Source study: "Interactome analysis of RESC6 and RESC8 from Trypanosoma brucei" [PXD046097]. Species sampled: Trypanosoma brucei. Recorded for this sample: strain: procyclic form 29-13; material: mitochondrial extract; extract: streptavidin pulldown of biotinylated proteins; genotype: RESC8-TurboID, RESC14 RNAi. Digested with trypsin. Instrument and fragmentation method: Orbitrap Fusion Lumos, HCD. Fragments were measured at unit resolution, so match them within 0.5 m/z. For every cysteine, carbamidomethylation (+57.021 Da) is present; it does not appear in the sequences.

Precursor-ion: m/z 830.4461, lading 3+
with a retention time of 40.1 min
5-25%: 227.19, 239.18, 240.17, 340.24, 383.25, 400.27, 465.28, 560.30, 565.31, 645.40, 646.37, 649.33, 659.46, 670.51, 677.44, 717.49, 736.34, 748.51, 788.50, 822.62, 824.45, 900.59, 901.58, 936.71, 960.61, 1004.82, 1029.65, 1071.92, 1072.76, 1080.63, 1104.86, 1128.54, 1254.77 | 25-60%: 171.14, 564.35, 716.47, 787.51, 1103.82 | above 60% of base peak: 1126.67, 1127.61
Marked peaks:
171.14  b(2)
383.25  y(4)-NH3
400.27  y(4)
645.40  y(7)
646.37  y(7)+i
716.47  y(8)
717.49  y(8)+i
736.34  y(21)^3
748.51  b(7)
787.51  y(9)
788.50  y(9)+i
824.45  prec-H2O^3
900.59  y(10)
901.58  y(10)+i
960.61  b(9)
1004.82  y(19)^2
1029.65  y(11)
1103.82  y(21)^2
1126.67  y(12)
1127.61  y(12)+i
1254.77  y(13)
Candidate: AVIPTHEVLM[+15.9949]QKPELAAGSTPGAR
Chance of being right: 99%
Modified residues: oxidation on M10
Formula: C108H181N31O34S
Theoretical neutral mass: 2488.3108 Da
Share of listed intensity explained: 66%
Bond coverage: 13 of 23
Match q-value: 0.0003
From protein: Uncharacterized protein (Tb09.211.3000, Q38DK6)
Residues: 387-410
Taxon: Trypanosoma brucei
Precursor neutral mass: 2488.316 Da
Order not shown by the fragments: A1-V2, P4-T5, H6-E7, V8-L9, M10-Q11, G18-T20, P21-R24